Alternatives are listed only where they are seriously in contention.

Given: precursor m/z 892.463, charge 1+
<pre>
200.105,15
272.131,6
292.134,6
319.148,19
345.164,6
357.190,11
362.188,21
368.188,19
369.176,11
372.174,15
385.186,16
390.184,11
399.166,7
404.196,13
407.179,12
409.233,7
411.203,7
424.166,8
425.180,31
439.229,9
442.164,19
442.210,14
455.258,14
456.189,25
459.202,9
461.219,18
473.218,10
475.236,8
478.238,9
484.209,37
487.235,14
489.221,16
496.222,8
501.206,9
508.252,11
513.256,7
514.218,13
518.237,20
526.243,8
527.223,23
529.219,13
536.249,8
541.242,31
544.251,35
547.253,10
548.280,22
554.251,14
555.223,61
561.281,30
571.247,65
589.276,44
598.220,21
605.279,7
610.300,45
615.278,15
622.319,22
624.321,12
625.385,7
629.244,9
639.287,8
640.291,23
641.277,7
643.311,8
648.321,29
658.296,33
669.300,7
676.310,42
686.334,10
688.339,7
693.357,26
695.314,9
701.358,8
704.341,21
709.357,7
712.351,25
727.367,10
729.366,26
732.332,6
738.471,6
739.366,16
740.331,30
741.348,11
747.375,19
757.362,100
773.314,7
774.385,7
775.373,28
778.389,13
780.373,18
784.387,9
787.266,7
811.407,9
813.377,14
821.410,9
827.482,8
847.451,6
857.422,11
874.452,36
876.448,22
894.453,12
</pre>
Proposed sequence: AQANGFSVV
Match confidence: secure
Next best: nothing close
Modified residues: none | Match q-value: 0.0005 | Protein match: Methionine aminopeptidase 1 (METAP1, P53582) | Position in protein: 280-288 | Protein's organism: Homo sapiens | Precursor neutral mass: 891.456 Da
Matched peaks:
m/z 200.105: b2
m/z 292.134: internal-GFS
m/z 357.190: a4
m/z 385.186: b4
m/z 390.184: internal-ANGF
m/z 425.180: b5-NH3
m/z 442.210: b5
m/z 561.281: a6
m/z 589.276: b6
m/z 605.279: y6-NH3
m/z 622.319: y6
m/z 648.321: a7
m/z 658.296: b7-H2O
m/z 676.310: b7
m/z 693.357: y7
m/z 747.375: a8
m/z 757.362: b8-H2O
m/z 775.373: b8
m/z 821.410: y8
m/z 874.452: parent-H2O

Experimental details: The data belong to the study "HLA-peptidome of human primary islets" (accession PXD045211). The sample under study is from Homo sapiens. Sample details: material: pancreatic islets; clinical group: non-diabetic donor; treatment: none (untreated); extract: HLA class I-bound peptides (W6/32 immunoprecipitation). Sample preparation did not include digestion with a protease. Tandem mass spectra were obtained on timsTOF SCP.